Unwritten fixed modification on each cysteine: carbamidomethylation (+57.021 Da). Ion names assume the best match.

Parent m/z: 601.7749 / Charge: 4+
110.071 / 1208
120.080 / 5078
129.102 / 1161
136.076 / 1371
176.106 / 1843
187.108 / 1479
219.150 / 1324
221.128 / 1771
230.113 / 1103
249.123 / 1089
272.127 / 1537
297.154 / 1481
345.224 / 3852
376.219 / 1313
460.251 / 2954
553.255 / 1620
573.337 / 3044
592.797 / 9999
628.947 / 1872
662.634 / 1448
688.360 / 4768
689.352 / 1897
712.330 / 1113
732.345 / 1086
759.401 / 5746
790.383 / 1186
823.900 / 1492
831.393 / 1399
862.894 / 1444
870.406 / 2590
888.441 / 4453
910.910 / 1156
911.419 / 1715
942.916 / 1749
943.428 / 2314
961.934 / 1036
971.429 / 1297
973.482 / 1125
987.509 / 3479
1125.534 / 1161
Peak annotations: {"y3": 376.219, "y6": 790.383, "y15 2+": 942.916, "y15 3+": 628.947, "y16 3+": 662.634, "b3": 272.127, "y1-H2O": 129.102, "immonium H": 110.071, "immonium F": 120.080, "immonium Y": 136.076}
Match: GDVFTCSVM(+15.99)HE(+14.02)ALHNHYTQK
P(correct): 30%
Measured neutral mass: 2403.070 Da

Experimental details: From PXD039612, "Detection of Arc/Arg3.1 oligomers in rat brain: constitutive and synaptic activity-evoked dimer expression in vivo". Organism: Rattus norvegicus. Peptides were generated by digestion with trypsin. Setup: Orbitrap Exploris 480, HCD.